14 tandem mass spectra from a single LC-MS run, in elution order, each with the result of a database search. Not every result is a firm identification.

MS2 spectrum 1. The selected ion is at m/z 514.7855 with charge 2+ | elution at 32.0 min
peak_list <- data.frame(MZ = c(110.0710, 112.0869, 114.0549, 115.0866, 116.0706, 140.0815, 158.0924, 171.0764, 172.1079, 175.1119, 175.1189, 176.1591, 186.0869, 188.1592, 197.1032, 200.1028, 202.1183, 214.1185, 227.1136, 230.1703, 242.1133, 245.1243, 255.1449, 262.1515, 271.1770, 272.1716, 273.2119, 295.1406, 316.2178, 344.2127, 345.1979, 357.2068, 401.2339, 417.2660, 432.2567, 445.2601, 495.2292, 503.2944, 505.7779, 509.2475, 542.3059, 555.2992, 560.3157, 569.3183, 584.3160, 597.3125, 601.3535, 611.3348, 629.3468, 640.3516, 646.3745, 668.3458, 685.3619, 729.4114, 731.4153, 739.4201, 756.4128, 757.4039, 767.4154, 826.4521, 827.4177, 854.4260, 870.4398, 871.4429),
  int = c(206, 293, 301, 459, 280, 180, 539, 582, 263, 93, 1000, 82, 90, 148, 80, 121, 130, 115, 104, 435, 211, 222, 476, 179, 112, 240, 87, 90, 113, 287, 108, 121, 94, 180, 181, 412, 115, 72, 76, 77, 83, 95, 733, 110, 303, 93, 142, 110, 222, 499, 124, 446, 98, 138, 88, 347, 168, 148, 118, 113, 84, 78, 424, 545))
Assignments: immonium R-17 112.09, y1-17 158.09, y1 175.12, whole tag 230.17, y2-17 255.14, y2 272.17, a1 316.22, b1 344.21, a2 417.27, b2 445.26, precursor-18(2+) 505.78, y5 584.32, a4 601.35, b4-18 611.33, b4 629.35, y6 685.36, a5 729.41, b5 757.40
What it could be:
* [TMT6plex]-NTPSQPR 99%
Precursor mass error: -4.8 ppm | Explained intensity: 37% | Backbone bonds with an ion: 5 of 6

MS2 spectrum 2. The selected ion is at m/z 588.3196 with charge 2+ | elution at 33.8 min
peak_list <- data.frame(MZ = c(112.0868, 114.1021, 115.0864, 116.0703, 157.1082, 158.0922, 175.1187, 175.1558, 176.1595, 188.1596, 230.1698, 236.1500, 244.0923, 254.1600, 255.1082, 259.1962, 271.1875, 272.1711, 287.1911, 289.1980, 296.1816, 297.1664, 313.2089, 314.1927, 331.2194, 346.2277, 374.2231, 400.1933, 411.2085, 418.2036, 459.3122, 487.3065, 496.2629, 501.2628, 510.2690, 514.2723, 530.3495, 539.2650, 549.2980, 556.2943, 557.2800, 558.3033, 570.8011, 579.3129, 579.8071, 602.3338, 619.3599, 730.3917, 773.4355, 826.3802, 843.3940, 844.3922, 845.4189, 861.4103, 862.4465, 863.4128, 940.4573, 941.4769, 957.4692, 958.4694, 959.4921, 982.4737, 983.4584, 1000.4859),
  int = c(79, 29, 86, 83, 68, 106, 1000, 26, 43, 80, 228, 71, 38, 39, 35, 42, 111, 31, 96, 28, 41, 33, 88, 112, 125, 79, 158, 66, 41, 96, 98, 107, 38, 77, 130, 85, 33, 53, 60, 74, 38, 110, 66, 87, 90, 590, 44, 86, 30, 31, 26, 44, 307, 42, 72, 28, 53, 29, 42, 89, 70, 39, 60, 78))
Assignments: immonium R-17 112.09, y1-18 157.11, y1-17 158.09, y1 175.12, whole tag 230.17, internal-DQ 244.09, a1 259.20, b1 287.19, y2-18 313.21, y2-17 314.19, y2 331.22, a2 346.23, b2 374.22, internal-QDR 400.19, a3 459.31, b3 487.31, b7(2+) 501.26, y4-18 556.29, y4-17 557.28, precursor-18(2+) 579.31, precursor-17(2+) 579.81, b4 602.33, b5 730.39, b6 845.42
What it could be:
* [TMT6plex]-GSLDQDRR 99%
Precursor mass error: -0.9 ppm | Explained intensity: 63% | Backbone bonds with an ion: 7 of 7

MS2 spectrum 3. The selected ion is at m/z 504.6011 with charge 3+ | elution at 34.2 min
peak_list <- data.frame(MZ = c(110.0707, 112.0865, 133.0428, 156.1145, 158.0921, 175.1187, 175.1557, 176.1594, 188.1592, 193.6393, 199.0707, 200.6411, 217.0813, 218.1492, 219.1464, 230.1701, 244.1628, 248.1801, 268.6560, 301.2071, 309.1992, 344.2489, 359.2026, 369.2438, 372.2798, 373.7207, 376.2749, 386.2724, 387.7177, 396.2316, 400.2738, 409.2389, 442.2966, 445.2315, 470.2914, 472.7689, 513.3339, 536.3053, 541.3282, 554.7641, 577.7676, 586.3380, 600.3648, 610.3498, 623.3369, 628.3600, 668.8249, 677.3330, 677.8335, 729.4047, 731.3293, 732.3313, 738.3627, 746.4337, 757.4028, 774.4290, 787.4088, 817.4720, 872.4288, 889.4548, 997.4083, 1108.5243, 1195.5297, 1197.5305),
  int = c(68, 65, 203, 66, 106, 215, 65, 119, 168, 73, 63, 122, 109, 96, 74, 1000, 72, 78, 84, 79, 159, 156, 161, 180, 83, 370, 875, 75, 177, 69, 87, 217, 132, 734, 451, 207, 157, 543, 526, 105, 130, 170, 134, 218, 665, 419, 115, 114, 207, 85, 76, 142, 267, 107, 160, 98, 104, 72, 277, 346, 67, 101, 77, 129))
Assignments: immonium R-17 112.09, immonium C(cam) 133.04, b1(2+) 193.64, internal-SE-18 199.07, internal-SE 217.08, whole tag 230.17, b2(2+) 244.16, y2(2+) 268.66, y1 376.27, b1 386.27, b5(2+) 387.72, b6(2+) 445.23, b2-17 470.29, y2 536.31, b3-17 541.33, y8-18(2+) 554.76, y3 623.34, b4-17 628.36, y4 738.36, a5 746.43, b5-17 757.40, b5 774.43, b6-17 872.43, b6 889.45
What it could be:
* [TMT6plex]-RTASEDSC[Carbamidomethyl]K[TMT6plex] 99%
Precursor mass error: -0.0 ppm | Explained intensity: 59% | Backbone bonds with an ion: 6 of 8

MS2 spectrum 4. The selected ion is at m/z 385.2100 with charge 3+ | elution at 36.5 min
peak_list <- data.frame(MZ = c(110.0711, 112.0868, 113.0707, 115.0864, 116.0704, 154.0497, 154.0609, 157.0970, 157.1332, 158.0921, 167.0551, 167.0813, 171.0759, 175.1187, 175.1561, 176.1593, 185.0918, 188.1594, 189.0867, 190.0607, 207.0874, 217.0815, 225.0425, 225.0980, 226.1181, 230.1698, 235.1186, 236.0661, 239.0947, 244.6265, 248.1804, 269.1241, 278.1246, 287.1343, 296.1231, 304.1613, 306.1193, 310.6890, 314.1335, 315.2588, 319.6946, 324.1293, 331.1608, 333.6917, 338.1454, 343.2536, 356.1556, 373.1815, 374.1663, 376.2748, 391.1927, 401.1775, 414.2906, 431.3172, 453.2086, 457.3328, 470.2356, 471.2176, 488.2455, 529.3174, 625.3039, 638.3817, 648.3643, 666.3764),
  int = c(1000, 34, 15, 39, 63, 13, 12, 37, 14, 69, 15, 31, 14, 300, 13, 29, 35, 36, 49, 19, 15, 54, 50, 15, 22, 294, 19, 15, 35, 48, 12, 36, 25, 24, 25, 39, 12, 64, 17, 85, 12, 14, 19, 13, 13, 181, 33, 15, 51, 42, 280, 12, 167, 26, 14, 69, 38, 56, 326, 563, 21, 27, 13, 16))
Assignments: immonium H 110.07, immonium R-17 112.09, internal-PS-28 157.10, y1-17 158.09, internal-PS-18 167.08, y1 175.12, internal-PS 185.09, internal-SE-28 189.09, internal-SE 217.08, whole tag 230.17, internal-HP 235.12, y4(2+) 244.63, y2-17 287.13, internal-PSE-18 296.12, y2 304.16, internal-PSE 314.13, a1 315.26, internal-ADH 324.13, b4(2+) 333.69, b1 343.25, y3-18 373.18, y3-17 374.17, y3 391.19, b2 414.29, y4-18 470.24, y4-17 471.22, y4 488.25, b3 529.32, y5 625.30, a4 638.38, b4-18 648.36, b4 666.38
What it could be:
* [TMT6plex]-LADHPSER 99%
Precursor mass error: -0.7 ppm | Explained intensity: 83% | Backbone bonds with an ion: 7 of 7

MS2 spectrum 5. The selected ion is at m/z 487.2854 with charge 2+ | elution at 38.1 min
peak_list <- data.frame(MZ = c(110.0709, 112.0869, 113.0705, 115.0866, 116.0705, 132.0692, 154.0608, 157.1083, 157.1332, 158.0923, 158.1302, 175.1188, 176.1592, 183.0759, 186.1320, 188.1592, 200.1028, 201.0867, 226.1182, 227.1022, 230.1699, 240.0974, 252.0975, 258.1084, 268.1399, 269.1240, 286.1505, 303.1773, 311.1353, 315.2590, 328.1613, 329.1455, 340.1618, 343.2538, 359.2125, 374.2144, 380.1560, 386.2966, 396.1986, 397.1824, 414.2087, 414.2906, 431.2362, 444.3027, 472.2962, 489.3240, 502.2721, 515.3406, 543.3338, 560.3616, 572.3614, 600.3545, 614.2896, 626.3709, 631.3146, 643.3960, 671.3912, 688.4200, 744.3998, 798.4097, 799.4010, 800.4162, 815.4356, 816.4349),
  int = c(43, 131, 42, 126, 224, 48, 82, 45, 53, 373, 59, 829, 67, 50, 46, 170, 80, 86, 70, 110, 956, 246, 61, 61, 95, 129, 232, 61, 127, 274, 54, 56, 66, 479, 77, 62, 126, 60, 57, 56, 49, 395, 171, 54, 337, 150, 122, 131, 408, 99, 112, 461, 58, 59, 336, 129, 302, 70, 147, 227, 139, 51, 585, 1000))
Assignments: immonium R-17 112.09, y1-18 157.11, y1-17 158.09, y1 175.12, internal-AE-18 183.08, internal-AQ 200.10, internal-AE 201.09, whole tag 230.17, internal-AEG-18 240.10, internal-AEG 258.11, y2-17 286.15, y2 303.18, a1 315.26, internal-AEGA 329.15, b1 343.25, y3 374.21, a2 386.30, y4-17 414.21, b2 414.29, y4 431.24, a3 515.34, b3 543.33, a4 572.36, b4 600.35, y6-17 614.29, y6 631.31, a5 643.40, b5 671.39
What it could be:
* [TMT6plex]-IAEGAQR 50%
* [TMT6plex]-AIEGAQR 25%

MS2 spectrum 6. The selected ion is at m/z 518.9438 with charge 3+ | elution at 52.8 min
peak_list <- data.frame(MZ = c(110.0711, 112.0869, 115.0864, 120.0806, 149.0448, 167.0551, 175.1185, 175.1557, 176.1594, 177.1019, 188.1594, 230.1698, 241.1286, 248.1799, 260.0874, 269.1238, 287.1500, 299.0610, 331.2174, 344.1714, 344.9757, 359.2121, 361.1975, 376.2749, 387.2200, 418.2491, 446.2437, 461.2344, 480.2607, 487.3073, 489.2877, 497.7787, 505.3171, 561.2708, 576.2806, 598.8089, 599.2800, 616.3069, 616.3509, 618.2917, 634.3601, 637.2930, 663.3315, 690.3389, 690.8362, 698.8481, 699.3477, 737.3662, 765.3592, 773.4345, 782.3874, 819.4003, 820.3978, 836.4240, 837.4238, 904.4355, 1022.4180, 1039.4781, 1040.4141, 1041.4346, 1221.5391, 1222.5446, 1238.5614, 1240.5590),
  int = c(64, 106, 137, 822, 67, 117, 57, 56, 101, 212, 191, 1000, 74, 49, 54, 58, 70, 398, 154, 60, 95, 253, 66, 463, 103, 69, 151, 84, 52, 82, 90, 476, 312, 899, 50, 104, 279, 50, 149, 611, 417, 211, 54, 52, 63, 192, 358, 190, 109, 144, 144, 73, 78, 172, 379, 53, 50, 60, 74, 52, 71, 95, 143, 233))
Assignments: immonium R-17 112.09, immonium F 120.08, whole tag 230.17, internal-SDG 260.09, a1 331.22, b1 359.21, internal-GFR 361.20, y1 376.27, y4-17(2+) 387.22, a2 418.25, b2 446.24, b6(2+) 461.23, y2-18 487.31, y6(2+) 497.78, y2 505.32, b3 561.27, y8(2+) 598.81, y3-18 616.35, b4 618.29, y3 634.36, a5 737.37, b5 765.36, y4-17 773.43, b6-17 904.44
What it could be:
* [TMT6plex]-ESDGFREEK[TMT6plex] 99%
Precursor mass error: +0.3 ppm | Explained intensity: 58% | Backbone bonds with an ion: 8 of 8

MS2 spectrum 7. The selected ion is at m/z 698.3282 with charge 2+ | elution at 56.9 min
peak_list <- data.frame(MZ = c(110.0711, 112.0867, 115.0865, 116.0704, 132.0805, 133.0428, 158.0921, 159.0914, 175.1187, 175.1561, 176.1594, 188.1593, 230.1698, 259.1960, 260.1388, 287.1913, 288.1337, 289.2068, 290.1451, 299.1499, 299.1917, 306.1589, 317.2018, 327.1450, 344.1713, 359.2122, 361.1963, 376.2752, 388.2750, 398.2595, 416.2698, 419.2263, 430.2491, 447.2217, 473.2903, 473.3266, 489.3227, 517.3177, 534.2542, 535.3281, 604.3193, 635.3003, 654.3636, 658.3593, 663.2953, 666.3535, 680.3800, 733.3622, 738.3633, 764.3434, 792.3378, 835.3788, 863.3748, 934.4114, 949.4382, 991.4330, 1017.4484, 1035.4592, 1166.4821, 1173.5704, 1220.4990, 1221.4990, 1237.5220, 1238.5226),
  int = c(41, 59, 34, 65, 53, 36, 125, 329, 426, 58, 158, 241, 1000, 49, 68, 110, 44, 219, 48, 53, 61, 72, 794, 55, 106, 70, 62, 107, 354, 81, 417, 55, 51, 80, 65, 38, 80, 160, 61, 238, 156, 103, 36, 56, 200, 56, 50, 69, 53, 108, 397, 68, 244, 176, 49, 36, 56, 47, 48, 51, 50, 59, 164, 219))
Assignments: immonium R-17 112.09, immonium C(cam) 133.04, y1-17 158.09, immonium W 159.09, y1 175.12, whole tag 230.17, a1 259.20, b1 287.19, y2-17 344.17, y2 361.20, a2 419.23, b2 447.22, b3 534.25, y5 604.32, a4 635.30, b4 663.30, y6 733.36, a5 764.34, b5 792.34, a6 835.38, b6 863.37, b7 934.41, y8 949.44, b8-18 1017.45, b8 1035.46
What it could be:
* [TMT6plex]-GC[Carbamidomethyl]SEEAATWR 99%
Precursor mass error: -2.4 ppm | Explained intensity: 48% | Backbone bonds with an ion: 9 of 9

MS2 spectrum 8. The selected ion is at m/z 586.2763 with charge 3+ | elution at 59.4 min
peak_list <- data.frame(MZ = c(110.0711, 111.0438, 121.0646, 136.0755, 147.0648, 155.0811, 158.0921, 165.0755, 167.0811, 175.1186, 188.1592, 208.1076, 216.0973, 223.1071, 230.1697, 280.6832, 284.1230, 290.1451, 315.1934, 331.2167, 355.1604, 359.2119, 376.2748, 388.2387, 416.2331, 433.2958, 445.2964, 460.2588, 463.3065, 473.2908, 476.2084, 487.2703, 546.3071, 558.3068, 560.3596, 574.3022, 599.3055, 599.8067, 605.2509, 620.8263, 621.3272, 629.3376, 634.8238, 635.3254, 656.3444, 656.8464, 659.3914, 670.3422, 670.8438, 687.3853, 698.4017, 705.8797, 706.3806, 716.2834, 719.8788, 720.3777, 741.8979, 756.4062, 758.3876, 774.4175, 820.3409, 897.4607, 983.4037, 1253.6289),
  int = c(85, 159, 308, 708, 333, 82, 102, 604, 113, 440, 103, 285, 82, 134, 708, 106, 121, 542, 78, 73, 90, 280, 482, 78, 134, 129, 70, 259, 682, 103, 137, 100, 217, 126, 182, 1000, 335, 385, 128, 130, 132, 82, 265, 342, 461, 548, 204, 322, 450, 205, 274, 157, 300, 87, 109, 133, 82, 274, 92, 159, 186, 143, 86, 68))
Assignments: immonium Y 136.08, y1-17 158.09, y1 175.12, whole tag 230.17, y2 290.15, a1 331.22, b1 359.21, b2 460.26, y4 476.21, a3 546.31, b3 574.30, y5 605.25, a4 659.39, b4 687.39, y6-17 716.28, b5-18 756.41, b5 774.42, y7 820.34, y8 983.40
What it could be:
* [TMT6plex]-ETNISYSQEADDR 99%
Precursor mass error: -2.5 ppm | Explained intensity: 38% | Backbone bonds with an ion: 10 of 12

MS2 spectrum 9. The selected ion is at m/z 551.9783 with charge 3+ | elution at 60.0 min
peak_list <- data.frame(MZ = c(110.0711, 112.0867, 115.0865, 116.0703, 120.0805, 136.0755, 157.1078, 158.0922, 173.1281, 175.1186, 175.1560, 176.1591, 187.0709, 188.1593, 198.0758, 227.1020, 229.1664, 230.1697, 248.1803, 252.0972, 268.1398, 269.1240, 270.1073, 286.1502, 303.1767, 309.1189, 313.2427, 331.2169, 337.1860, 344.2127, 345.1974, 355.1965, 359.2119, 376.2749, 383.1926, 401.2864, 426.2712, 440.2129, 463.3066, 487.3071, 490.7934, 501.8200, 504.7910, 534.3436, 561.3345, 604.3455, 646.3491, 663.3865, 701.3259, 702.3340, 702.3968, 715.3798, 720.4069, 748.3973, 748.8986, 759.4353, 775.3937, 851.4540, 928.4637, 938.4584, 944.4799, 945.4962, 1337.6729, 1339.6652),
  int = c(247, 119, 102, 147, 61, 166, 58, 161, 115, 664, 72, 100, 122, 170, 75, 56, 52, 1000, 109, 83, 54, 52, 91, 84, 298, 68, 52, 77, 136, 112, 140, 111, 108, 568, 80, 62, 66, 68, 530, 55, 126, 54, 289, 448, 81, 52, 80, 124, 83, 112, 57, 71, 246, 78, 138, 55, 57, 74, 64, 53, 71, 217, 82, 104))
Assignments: immonium R-17 112.09, immonium Y 136.08, y1-18 157.11, y1-17 158.09, y1 175.12, whole tag 230.17, y2-17 286.15, y2 303.18, a1 331.22, b1 359.21, b4(2+) 504.79, b5(2+) 561.33, y5 646.35, y6 775.39, y7 938.46
What it could be:
* [TMT6plex]-EK[TMT6plex]YEITEQR 99%
Precursor mass error: -0.5 ppm | Explained intensity: 35% | Backbone bonds with an ion: 7 of 8

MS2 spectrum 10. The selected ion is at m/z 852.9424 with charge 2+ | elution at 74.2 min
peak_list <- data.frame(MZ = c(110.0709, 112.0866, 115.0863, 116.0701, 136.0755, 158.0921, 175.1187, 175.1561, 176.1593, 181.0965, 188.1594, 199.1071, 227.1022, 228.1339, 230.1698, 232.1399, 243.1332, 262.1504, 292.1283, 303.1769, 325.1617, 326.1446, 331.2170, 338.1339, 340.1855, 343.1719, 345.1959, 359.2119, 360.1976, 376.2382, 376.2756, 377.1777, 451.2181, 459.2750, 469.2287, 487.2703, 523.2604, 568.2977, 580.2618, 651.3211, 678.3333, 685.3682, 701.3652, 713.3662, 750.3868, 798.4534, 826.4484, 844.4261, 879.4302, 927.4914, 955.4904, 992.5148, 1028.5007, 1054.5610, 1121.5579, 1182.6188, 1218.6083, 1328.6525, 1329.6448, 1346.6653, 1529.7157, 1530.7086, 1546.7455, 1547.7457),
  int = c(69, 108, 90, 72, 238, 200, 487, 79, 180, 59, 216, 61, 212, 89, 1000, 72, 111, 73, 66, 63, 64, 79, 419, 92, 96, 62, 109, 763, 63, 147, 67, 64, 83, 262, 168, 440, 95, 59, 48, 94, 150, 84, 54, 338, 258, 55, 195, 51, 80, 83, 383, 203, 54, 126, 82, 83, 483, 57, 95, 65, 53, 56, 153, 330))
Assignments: immonium R-17 112.09, immonium Y 136.08, y1-17 158.09, y1 175.12, internal-PE-28 199.11, internal-PE 227.10, internal-VQ 228.13, whole tag 230.17, y2 232.14, internal-EL 243.13, internal-QY 292.13, a1 331.22, internal-PEL 340.19, y3-17 343.17, b1 359.21, y3 360.20, a2 459.28, internal-PELE 469.23, b2 487.27, y4 523.26, internal-PELEV 568.30, y5 651.32, a4 685.37, b4 713.37, y6 750.39, a5 798.45, b5 826.45, precursor-17(2+) 844.43, y7 879.43, a6 927.49, b6 955.49, y8 992.51, b7 1054.56, y9 1121.56, b8 1182.62, y10 1218.61, b9-17 1328.65, y11-17 1329.64, y11 1346.67
What it could be:
* [TMT6plex]-EQPELEVQYQGR 99%
Precursor mass error: +1.2 ppm | Explained intensity: 76% | Backbone bonds with an ion: 11 of 11

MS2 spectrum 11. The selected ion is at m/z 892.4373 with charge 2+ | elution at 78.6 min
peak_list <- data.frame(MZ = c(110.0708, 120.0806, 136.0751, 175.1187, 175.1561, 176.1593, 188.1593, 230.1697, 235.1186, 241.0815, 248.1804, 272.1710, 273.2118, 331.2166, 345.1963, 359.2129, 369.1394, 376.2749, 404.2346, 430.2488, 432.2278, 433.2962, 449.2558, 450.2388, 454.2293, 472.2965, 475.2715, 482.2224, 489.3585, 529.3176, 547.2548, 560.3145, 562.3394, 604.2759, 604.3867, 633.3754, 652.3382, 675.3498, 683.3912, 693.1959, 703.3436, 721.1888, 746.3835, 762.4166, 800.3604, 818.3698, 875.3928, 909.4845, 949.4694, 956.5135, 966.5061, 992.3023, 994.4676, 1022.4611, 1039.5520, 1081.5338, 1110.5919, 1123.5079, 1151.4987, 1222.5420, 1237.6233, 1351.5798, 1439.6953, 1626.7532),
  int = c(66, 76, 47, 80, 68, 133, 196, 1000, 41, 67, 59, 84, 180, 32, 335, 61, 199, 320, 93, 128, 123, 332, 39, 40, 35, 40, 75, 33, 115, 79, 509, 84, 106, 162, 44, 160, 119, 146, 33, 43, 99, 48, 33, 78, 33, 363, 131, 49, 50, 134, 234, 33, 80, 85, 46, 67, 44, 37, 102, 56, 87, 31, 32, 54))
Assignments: immonium F 120.08, whole tag 230.17, b1 345.20, y1 376.27, a2 404.23, b2 432.23, y2 433.30, b3 547.25, y3 562.34, b4 604.28, y4 633.38, a5 675.35, b5 703.34, y5 762.42, b6-18 800.36, b6 818.37, b7 875.39, y6 909.48, y7 966.51, a8 994.47, b8 1022.46, y8 1081.53, a9 1123.51, b9 1151.50, b10 1222.54, y10 1237.62, b11 1351.58
What it could be:
* [TMT6plex]-DSDGVDGFEAEGK[TMT6plex] 99%
Precursor mass error: -4.3 ppm | Explained intensity: 64% | Backbone bonds with an ion: 12 of 12

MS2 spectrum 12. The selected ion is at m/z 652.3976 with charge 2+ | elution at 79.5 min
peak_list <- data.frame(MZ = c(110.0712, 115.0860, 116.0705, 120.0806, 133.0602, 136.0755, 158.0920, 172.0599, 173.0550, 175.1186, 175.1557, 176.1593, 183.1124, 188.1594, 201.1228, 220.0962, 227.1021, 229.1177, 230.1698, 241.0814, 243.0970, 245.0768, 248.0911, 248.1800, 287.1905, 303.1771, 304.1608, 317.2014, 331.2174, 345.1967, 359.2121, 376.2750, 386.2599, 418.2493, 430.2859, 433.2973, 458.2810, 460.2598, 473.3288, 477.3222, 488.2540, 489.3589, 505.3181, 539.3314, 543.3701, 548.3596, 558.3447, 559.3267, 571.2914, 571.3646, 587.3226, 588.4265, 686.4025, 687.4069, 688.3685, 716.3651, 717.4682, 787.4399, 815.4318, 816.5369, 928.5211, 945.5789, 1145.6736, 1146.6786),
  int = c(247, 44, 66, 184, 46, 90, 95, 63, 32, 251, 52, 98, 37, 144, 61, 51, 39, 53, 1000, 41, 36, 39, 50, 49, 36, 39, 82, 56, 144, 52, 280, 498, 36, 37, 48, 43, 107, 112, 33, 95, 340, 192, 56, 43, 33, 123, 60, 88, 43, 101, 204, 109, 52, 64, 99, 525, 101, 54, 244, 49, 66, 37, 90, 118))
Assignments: internal-EV-28 201.12, internal-EV 229.12, whole tag 230.17, a1 331.22, b1 359.21, y1 376.28, a2 460.26, b2 488.25, y2 489.36, a3 559.33, b3 587.32, y3 588.43, a4 688.37, b4 716.37, y4 717.47, a5 787.44, b5 815.43, y5 816.54, b6 928.52, y6 945.58
What it could be:
* [TMT6plex]-EEVEVLK[TMT6plex] 99%
Precursor mass error: +0.4 ppm | Explained intensity: 57% | Backbone bonds with an ion: 6 of 6

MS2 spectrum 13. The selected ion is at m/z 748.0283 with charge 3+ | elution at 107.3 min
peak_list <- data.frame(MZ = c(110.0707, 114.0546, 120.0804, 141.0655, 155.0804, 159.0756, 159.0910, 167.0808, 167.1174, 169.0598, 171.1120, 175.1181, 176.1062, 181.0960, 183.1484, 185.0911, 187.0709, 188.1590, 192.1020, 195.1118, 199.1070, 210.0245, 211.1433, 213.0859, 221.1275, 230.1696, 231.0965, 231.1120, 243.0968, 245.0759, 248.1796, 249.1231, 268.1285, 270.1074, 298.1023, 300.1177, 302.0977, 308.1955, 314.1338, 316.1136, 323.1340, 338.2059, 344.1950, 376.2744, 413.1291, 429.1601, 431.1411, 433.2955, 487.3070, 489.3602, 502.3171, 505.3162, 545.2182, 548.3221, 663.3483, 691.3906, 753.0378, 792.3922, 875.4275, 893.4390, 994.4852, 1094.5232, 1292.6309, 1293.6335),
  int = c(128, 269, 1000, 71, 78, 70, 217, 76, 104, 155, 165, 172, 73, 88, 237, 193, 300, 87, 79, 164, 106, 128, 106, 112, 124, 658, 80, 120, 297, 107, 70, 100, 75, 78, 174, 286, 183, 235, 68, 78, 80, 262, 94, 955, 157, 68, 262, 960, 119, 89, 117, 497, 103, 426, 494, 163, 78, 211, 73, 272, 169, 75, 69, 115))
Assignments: b1 114.05, immonium W 159.09, whole tag 230.17, b2 243.10, internal-EGE-18 298.10, b3 300.12, internal-GED 302.10, internal-PPL 308.20, internal-EGE 316.11, y1 376.27, b4 429.16, internal-EGED 431.14, y2-18 487.31, y2 505.32, internal-PTSSGD 545.22, y3 691.39, y8 1094.52, y10 1292.63
What it could be:
* [Acetyl]-AEGEDVPPLPTSSGDGWEK[TMT6plex] 99%
Precursor mass error: -0.4 ppm | Explained intensity: 37% | Backbone bonds with an ion: 9 of 18

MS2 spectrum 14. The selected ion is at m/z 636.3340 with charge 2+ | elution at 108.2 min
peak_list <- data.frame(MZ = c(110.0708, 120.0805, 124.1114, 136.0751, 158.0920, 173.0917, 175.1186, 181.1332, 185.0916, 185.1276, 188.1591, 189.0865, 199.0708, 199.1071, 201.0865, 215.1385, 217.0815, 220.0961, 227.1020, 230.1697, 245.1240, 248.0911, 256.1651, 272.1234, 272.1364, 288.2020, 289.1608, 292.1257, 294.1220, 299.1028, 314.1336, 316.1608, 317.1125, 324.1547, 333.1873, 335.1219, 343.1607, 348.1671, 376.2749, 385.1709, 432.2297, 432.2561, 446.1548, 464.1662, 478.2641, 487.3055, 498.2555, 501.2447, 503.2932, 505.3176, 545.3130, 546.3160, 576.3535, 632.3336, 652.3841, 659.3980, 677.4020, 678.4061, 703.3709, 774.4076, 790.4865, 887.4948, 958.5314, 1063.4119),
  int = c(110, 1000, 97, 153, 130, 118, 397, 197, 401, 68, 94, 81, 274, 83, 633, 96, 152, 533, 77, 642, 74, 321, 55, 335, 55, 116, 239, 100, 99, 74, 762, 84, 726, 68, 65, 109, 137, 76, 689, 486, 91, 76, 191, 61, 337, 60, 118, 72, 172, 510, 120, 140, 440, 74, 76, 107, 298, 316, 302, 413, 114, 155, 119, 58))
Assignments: y1-17 158.09, y1 175.12, b2 185.09, y2-17 245.12, internal-ALA 256.17, internal-AEA 272.12, b3 314.13, y3-17 316.16, y3 333.19, internal-AAEA 343.16, b4 385.17, y4 432.26, b5 498.26, y5 503.29, y6 632.33, y7 703.37, y8 774.41, y9 887.49, y10 958.53
What it could be:
* [Acetyl]-AAEALAAEAVASR 99%
Precursor mass error: +1.3 ppm | Explained intensity: 30% | Backbone bonds with an ion: 10 of 12

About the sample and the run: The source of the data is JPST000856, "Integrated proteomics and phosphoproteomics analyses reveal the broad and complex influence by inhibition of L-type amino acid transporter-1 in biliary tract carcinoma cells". Organism: Homo sapiens. Four biliary tract cancer cell lines were treated with the LAT1-specific inhibitor JPH203 to examine changes in protein expression and phosphorylation signalling. Treated and control samples of each cell line were labelled with tandem mass tags and analysed as whole proteome and as IMAC-enriched phosphoproteome, each labelled set split into several fractions. Sample conditions: strain: KKU-213; material: biliary tract cancer cells; extract: whole proteome. The proteins had been digested by trypsin. Instrument | Q Exactive.